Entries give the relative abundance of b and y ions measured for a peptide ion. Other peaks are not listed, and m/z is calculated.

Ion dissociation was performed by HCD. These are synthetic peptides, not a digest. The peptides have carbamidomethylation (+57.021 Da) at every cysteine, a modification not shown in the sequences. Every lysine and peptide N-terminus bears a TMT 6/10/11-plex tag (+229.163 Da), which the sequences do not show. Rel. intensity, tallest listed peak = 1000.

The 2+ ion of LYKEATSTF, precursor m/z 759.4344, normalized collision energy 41
- 166.086 [180] y1
- 267.134 [140] y2
- 343.254 [950] b1
- 496.813 [1000] b4(2+)
- 506.318 [640] b2
- 532.331 [610] b5(2+)
- 582.855 [470] b6(2+)
- 626.371 [310] b7(2+)
- 676.895 [80] b8(2+)
- 863.576 [130] b3
- 992.618 [230] b4
- 1012.551 [180] y7
- 1063.655 [90] b5
- 1175.615 [260] y8

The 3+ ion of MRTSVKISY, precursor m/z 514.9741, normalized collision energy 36
- 182.081 [1000] y1
- 259.160 [385] b2(2+)
- 269.113 [808] y2
- 353.199 [154] b4(2+)
- 361.211 [192] b1
- 517.312 [192] b2
- 581.363 [731] b6(2+)
- 591.856 [154] y8(2+)
- 739.455 [692] y4
- 804.460 [461] b5
- 838.524 [192] y5
- 925.556 [423] y6
- 1026.603 [269] y7

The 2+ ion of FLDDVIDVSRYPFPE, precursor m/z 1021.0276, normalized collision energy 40
- 148.060 [10] y1
- 245.113 [1000] y2
- 377.239 [750] b1
- 392.182 [90] y3
- 448.219 [10] y7(2+)
- 489.234 [100] y4
- 490.323 [210] b2
- 605.350 [490] b3
- 652.298 [70] y5
- 695.382 [120] b10(2+)
- 720.377 [980] b4
- 776.914 [20] b11(2+)
- 808.399 [50] y6
- 819.445 [410] b5
- 825.440 [30] b12(2+)
- 895.431 [70] y7
- 898.975 [10] b13(2+)
- 932.529 [120] b6
- 994.499 [480] y8
- 1047.556 [400] b7
- 1109.526 [60] y9
- 1146.624 [70] b8
- 1222.610 [60] y10
- 1233.656 [40] b9
- 1321.679 [150] y11
- 1436.706 [90] y12
- 1551.733 [20] y13
- 1664.817 [20] y14

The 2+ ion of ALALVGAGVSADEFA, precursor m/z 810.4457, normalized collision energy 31
- 237.123 [340] y2
- 301.207 [40] b1
- 414.291 [80] b2
- 485.328 [260] b3
- 598.413 [600] b4
- 697.481 [810] b5
- 754.502 [370] b6
- 825.540 [550] b7
- 882.561 [1000] b8
- 981.629 [530] b9
- 1068.661 [170] b10
- 1139.699 [60] b11
- 1254.725 [110] b12
- 1383.768 [130] b13

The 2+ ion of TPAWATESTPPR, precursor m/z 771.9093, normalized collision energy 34
- 175.119 [90] y1
- 272.172 [30] y2
- 331.218 [1000] b1
- 369.224 [280] y3
- 470.272 [70] y4
- 499.308 [140] b3
- 557.304 [190] y5
- 606.804 [30] y11(2+)
- 685.387 [100] b4
- 756.424 [100] b5
- 787.394 [90] y7
- 857.472 [30] b6
- 858.432 [130] y8
- 986.514 [50] b7
- 1044.511 [80] y9
- 1073.547 [40] b8
- 1115.548 [40] y10
- 1174.594 [40] b9
- 1212.601 [450] y11

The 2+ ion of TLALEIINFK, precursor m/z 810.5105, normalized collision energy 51
- 331.218 [1000] b1
- 376.276 [190] y1
- 444.302 [820] b2
- 515.339 [990] b3
- 523.344 [100] y2
- 628.423 [390] b4
- 637.387 [60] y3
- 750.471 [20] y4
- 757.466 [390] b5
- 870.550 [20] b6

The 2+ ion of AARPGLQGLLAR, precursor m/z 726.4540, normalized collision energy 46
- 175.119 [1000] y1
- 246.156 [70] y2
- 301.207 [370] b1
- 359.240 [70] y3
- 372.244 [230] b2
- 462.285 [60] b7(2+)
- 490.796 [260] b8(2+)
- 528.346 [100] b3
- 529.346 [100] y5
- 547.338 [140] b9(2+)
- 603.880 [60] b10(2+)
- 639.398 [90] b11(2+)
- 770.488 [40] y7
- 827.510 [60] y8
- 923.562 [40] b7
- 924.562 [420] y9
- 980.584 [100] b8
- 1093.668 [50] b9

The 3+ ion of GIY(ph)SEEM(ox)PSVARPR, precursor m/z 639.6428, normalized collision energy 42
- 175.119 [730] y1
- 214.640 [30] y3(2+)
- 250.159 [50] y4(2+)
- 272.172 [580] y2
- 287.192 [280] b1
- 299.693 [180] y5(2+)
- 343.209 [80] y6(2+)
- 391.735 [1000] y7(2+)
- 400.276 [590] b2
- 428.273 [60] y3
- 465.253 [110] y8(2+)
- 499.310 [240] y4
- 598.378 [140] y5
- 643.305 [460] b3
- 685.410 [220] y6
- 730.337 [390] b4
- 782.463 [520] y7
- 859.380 [670] b5
- 988.423 [540] b6
- 1135.458 [30] b7